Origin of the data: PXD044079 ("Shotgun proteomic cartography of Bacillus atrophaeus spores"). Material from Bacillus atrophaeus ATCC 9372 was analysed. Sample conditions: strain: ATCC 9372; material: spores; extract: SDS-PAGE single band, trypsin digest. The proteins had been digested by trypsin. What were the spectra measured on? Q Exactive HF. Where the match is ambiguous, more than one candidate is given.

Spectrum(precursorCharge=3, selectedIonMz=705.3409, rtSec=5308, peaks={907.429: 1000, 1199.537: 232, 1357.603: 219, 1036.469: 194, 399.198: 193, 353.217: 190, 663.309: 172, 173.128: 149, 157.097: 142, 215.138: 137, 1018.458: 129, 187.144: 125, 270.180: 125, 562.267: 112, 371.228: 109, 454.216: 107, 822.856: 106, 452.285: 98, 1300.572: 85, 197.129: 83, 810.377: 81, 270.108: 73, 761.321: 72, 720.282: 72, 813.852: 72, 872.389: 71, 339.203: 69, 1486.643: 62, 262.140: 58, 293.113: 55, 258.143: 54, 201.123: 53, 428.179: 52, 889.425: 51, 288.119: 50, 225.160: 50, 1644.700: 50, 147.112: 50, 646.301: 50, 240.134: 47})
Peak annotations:
147.112: y1
262.140: y2
399.198: y3
562.267: y4
663.309: y5
810.377: y6
907.429: y7
454.216: y7++
1036.469: y8
1199.537: y9
1300.572: y10
1357.603: y11
1486.643: y12
1644.700: y14
822.856: y14++
872.389: y15++
157.097: b2
270.180: b3
371.228: b4
889.425: y7-H2O
1018.458: y8-H2O
813.852: y14-H2O++
353.217: b4-H2O
452.285: b5-H2O
173.128: internal TV-CO
187.144: internal LT-CO
197.129: internal LT-H2O
201.123: internal TV
215.138: internal LT
240.134: internal TVG-H2O
258.143: internal TVG
270.108: internal GTE-H2O
288.119: internal GTE
293.113: internal YE
646.301: internal PFTYH
761.321: internal PFTYHD
Candidates:
#1 GVLTVGTEGTYEPFTYHDK, 99%
Mods: none; Elemental formula: C96H140N22O32; Calculated mass: 2113.0004 Da; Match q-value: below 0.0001; Species: Bacillus atrophaeus; Measured neutral mass: 2113.001 Da; Order taken from the database: G1-V2, G6-T7